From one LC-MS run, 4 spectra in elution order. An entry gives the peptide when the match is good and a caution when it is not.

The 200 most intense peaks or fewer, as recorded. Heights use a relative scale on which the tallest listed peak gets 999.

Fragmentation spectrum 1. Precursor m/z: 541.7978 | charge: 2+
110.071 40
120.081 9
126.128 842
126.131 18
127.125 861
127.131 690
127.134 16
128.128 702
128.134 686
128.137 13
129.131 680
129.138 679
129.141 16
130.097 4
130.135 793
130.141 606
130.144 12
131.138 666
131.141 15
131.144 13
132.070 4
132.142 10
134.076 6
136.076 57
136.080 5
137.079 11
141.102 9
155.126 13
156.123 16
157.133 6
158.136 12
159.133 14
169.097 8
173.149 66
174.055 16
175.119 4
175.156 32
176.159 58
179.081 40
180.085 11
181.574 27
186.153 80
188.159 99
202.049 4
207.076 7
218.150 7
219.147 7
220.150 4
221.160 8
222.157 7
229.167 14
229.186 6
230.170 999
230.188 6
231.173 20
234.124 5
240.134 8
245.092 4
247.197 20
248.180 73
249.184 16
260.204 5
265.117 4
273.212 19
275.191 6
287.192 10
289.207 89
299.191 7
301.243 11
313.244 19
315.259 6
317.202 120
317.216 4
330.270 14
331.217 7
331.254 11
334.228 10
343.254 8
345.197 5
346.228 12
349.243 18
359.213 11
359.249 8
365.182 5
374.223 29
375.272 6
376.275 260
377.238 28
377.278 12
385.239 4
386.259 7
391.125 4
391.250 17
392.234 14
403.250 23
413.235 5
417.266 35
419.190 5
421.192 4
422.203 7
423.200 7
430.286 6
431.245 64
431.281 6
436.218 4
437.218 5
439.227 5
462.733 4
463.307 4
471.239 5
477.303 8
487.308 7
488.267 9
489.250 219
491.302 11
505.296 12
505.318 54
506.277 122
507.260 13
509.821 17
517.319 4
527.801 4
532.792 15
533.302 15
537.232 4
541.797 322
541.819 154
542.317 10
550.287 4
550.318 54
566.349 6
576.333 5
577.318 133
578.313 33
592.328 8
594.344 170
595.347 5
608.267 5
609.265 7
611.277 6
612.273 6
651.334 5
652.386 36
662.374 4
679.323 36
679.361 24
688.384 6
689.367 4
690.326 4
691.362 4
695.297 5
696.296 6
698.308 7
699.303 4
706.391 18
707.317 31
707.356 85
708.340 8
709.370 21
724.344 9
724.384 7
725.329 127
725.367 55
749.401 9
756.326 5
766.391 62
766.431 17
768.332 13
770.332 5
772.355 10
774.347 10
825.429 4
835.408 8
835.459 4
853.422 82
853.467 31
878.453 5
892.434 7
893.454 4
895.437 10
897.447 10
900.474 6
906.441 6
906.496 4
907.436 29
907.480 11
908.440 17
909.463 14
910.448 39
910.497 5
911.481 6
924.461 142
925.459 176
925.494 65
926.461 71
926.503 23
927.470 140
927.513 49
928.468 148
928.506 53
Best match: [+229.1629]-SLM[+15.9949]SMIR
How sure: fair
Observed mass: 1081.581 Da
Ion assignments: reporter at 126.128; reporter at 126.131; reporter at 127.125; reporter at 127.131; reporter at 127.134; reporter at 128.128; reporter at 128.134; reporter at 128.137; reporter at 129.131; reporter at 129.138; reporter at 129.141; reporter at 130.135; reporter at 130.141; reporter at 130.144; reporter at 131.138; reporter at 131.141; reporter at 131.144; y1 at 175.119; intact tag at 230.170; intact tag iso1 at 231.173; a1 at 289.207; b1 at 317.202; b2 at 430.286; y4-H2O at 488.267; y4-NH3 at 489.250; y4 at 506.277; precursor-H2O++ at 532.792; precursor++ at 541.797; b3 at 577.318; y6 at 766.391

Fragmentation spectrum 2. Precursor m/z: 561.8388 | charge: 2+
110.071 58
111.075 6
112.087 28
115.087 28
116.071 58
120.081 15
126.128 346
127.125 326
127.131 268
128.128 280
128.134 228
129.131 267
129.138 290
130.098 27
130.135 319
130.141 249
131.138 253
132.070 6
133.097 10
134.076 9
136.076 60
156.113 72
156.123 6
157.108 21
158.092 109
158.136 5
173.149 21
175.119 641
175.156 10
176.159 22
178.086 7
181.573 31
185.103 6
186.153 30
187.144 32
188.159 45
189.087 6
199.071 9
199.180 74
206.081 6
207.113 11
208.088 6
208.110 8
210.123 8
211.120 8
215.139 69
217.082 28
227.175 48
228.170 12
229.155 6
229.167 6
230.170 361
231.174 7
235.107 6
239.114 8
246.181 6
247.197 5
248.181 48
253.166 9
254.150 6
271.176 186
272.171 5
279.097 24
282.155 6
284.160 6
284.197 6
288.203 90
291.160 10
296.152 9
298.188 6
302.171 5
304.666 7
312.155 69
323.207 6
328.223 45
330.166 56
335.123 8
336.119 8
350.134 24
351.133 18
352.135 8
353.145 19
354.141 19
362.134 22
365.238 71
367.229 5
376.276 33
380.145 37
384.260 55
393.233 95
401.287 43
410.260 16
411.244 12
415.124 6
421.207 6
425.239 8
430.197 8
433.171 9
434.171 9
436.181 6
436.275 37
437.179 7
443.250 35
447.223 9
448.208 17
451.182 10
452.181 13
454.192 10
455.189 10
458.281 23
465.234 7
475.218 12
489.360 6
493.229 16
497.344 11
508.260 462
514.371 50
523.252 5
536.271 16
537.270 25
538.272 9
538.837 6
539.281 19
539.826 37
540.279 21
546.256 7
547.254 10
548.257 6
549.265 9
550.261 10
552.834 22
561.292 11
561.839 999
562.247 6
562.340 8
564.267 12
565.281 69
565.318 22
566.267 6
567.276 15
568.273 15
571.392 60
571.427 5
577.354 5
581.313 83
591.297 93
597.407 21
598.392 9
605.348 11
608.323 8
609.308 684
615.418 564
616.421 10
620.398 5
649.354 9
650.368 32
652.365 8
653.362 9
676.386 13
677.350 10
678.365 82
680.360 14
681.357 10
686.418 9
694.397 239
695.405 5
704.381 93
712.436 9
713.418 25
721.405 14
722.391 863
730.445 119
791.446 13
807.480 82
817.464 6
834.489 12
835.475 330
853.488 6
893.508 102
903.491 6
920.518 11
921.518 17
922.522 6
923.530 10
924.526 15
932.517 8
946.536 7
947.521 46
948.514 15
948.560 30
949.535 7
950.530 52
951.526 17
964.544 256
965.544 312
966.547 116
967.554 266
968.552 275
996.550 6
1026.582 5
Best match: [+229.1629]-YDTLIIR
How sure: firm
Explained intensity: 74%
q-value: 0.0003
Observed mass: 1121.663 Da
Residues whose order the peaks leave open: none
Ion assignments: imm. R-NH3 at 112.087; reporter at 126.128; reporter at 127.125; reporter at 127.131; reporter at 128.128; reporter at 128.134; reporter at 129.131; reporter at 129.138; reporter at 130.135; reporter at 130.141; reporter at 131.138; imm. Y at 136.076; y1-H2O at 157.108; y1-NH3 at 158.092; y1 at 175.119; internal-TL-CO at 187.144; internal-DT-CO at 189.087; internal-DT-H2O at 199.071; internal-LI-CO at 199.180; internal-TL at 215.139; internal-DT at 217.082; internal-LI at 227.175; intact tag at 230.170; intact tag iso1 at 231.174; y2-NH3 at 271.176; y2 at 288.203; internal-DTL-H2O at 312.155; internal-TLI at 328.223; internal-DTL at 330.166; a1 at 365.238; y3-NH3 at 384.260; b1 at 393.233; y3 at 401.287; internal-DTLI at 443.250; y4-NH3 at 497.344; b2 at 508.260; y4 at 514.371; precursor-H2O++ at 552.834; precursor++ at 561.839; precursor++ iso1 at 562.340; a3 at 581.313; b3-H2O at 591.297; y5-H2O at 597.407; y5-NH3 at 598.392; b3 at 609.308; y5 at 615.418; y5 iso1 at 616.421; a4 at 694.397; a4 iso1 at 695.405; b4-H2O at 704.381; y6-H2O at 712.436; y6-NH3 at 713.418; b4 at 722.391; y6 at 730.445; a5 at 807.480; b5-H2O at 817.464; b5 at 835.475; b6 at 948.560

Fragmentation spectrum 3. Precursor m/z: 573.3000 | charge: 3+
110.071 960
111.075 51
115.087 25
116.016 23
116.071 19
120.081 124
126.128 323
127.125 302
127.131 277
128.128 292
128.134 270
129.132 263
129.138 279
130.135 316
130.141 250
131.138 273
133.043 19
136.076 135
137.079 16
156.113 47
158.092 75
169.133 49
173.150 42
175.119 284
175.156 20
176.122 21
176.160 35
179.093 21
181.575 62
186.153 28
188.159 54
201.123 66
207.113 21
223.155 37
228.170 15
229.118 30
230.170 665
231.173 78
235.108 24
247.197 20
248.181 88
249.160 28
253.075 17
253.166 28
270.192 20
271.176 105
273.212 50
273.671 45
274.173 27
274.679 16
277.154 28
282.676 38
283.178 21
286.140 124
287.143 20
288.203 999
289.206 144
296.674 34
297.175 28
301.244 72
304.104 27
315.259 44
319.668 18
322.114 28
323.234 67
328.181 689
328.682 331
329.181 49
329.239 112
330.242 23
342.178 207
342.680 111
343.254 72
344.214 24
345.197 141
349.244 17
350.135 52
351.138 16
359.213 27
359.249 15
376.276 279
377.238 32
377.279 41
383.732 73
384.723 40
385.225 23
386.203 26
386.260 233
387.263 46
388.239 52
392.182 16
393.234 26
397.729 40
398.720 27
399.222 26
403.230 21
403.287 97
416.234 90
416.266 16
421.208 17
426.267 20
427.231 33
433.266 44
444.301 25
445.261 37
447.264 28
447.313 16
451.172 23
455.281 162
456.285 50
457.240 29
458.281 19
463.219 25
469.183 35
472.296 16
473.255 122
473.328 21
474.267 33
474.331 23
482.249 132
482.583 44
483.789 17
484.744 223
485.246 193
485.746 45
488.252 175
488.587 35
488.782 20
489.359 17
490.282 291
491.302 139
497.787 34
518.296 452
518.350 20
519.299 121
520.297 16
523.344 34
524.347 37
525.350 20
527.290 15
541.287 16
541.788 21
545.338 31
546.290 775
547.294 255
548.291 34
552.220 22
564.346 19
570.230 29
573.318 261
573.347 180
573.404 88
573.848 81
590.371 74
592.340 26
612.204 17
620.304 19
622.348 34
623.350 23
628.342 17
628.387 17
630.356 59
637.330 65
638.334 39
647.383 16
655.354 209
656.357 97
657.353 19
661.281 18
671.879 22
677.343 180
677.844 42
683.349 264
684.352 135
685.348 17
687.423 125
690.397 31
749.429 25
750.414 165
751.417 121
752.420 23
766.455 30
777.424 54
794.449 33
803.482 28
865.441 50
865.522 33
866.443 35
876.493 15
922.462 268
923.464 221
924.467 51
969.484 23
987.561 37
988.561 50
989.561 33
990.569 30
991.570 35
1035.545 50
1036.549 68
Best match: [+229.1629]-VGC[+57.0215]HIGDLYADLR
How sure: firm
Explained intensity: 63%
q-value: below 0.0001
Observed mass: 1716.878 Da
Residues whose order the peaks leave open: none
Ion assignments: imm. H at 110.071; imm. H iso1 at 111.075; reporter at 126.128; reporter at 127.125; reporter at 127.131; reporter at 128.128; reporter at 128.134; reporter at 129.132; reporter at 129.138; reporter at 130.135; reporter at 130.141; reporter at 131.138; imm. C(cam) at 133.043; imm. Y at 136.076; imm. Y iso1 at 137.079; y1-NH3 at 158.092; y1 at 175.119; y1 iso1 at 176.122; internal-DL-CO at 201.123; internal-YA-CO at 207.113; internal-DL at 229.118; intact tag at 230.170; intact tag iso1 at 231.173; internal-YA at 235.108; internal-LY-CO at 249.160; y2-H2O at 270.192; y2-NH3 at 271.176; internal-LY at 277.154; internal-IGD at 286.140; internal-IGD iso1 at 287.143; y2 at 288.203; y2 iso1 at 289.206; a1 at 301.244; b1 at 329.239; b1 iso1 at 330.242; b4++ at 342.178; b4++ iso1 at 342.680; internal-YAD at 350.135; internal-YAD iso1 at 351.138; y3-NH3 at 386.203; b2 at 386.260; b2 iso1 at 387.263; internal-DLY at 392.182; b5++ at 398.720; internal-IGDL at 399.222; y3 at 403.230; b6++ at 427.231; y4-NH3 at 457.240; internal-DLYA at 463.219; y4 at 474.267; b7++ at 484.744; b7++ iso1 at 485.246; b7++ iso2 at 485.746; a3 at 518.296; a3 iso1 at 519.299; b8++ at 541.287; b8++ iso1 at 541.788; b3 at 546.290; b3 iso1 at 547.294; y5-NH3 at 620.304; y5 at 637.330; y5 iso1 at 638.334; a4 at 655.354; a4 iso1 at 656.357; b4 at 683.349; b4 iso1 at 684.352; y6 at 750.414; y6 iso1 at 751.417; y6 iso2 at 752.420; y7 at 865.441; y7 iso1 at 866.443; y8 at 922.462; y8 iso1 at 923.464; y8 iso2 at 924.467; y9 at 1035.545

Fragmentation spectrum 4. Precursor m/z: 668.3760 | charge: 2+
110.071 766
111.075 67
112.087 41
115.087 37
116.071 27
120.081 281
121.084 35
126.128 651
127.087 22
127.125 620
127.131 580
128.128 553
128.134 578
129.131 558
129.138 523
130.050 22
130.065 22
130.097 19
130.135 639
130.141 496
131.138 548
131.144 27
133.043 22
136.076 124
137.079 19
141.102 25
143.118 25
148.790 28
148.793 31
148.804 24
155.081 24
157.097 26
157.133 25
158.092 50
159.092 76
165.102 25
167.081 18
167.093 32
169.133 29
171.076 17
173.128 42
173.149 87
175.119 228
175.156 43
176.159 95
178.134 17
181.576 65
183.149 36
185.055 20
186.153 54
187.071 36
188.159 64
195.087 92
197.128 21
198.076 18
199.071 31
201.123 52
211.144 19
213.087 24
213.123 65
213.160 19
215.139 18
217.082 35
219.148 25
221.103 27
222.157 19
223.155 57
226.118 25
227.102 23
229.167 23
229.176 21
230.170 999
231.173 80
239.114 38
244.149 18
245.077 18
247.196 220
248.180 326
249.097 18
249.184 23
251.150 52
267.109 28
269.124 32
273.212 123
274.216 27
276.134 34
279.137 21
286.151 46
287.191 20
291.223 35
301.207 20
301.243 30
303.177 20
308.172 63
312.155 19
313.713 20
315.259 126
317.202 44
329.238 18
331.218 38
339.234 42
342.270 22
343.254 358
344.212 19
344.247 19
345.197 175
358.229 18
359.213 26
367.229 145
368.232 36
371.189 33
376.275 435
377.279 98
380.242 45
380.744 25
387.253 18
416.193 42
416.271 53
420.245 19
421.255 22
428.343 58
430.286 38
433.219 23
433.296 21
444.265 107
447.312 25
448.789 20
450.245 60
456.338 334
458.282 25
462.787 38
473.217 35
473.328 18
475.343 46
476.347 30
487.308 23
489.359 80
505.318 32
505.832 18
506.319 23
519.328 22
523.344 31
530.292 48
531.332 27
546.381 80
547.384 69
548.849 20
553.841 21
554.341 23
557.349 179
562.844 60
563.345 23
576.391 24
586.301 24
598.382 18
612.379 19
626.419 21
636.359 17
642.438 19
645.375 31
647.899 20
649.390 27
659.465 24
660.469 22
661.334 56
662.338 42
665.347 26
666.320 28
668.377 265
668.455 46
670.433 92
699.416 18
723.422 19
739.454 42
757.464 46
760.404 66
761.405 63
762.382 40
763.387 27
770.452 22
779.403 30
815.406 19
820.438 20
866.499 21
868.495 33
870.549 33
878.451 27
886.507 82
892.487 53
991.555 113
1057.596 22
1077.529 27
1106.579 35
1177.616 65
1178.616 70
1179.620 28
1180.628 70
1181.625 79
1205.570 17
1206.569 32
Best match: [+229.1629]-DVLISEFQR
How sure: firm
Explained intensity: 53%
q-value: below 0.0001
Observed mass: 1334.737 Da
Residues whose order the peaks leave open: none
Ion assignments: imm. R-NH3 at 112.087; imm. F at 120.081; imm. F iso1 at 121.084; reporter at 126.128; reporter at 127.125; reporter at 127.131; reporter at 128.128; reporter at 128.134; reporter at 129.131; reporter at 129.138; reporter at 130.135; reporter at 130.141; reporter at 131.138; reporter at 131.144; y1-NH3 at 158.092; y1 at 175.119; intact tag at 230.170; intact tag iso1 at 231.173; y2-NH3 at 286.151; y2 at 303.177; a1 at 317.202; b1 at 345.197; a2 at 416.271; y3-NH3 at 433.219; b2 at 444.265; y3 at 450.245; b3 at 557.349; a4 at 642.438; y5 at 666.320; precursor++ at 668.377; b4 at 670.433; b5-H2O at 739.454; b5 at 757.464; y6-NH3 at 762.382; y6-NH3 iso1 at 763.387; y6 at 779.403; b6-H2O at 868.495; b6 at 886.507; y7 at 892.487; y8 at 991.555
Looks chimeric with: [+229.1629]-SLTNDWEEHLAVK[+229.1629]/3 at m/z 667.37, with y1 at 376.275; b2 at 430.286; y2 at 475.343; b3 at 531.332; y3 at 546.381; b4 at 645.375; y4 at 659.465; b5 at 760.404

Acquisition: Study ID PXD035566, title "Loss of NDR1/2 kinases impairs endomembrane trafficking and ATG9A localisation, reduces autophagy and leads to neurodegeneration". Biological source: Mus musculus. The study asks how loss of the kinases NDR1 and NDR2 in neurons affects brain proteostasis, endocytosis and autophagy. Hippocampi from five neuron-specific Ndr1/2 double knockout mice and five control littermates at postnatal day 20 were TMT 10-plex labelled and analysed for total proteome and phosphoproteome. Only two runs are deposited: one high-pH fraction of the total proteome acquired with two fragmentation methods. The sample: strain: C57BL/6J background; material: hippocampus; time: postnatal day 20; extract: total proteome (phospho-enrichment flow-through), high-pH reversed-phase fraction; tmt mix: 5 control and 5 Ndr1/2 double knockout hippocampi; fraction: high-pH fraction 4. Proteins were digested with trypsin. The peptide ions were fragmented by HCD; the mass spectrometer was Orbitrap Eclipse.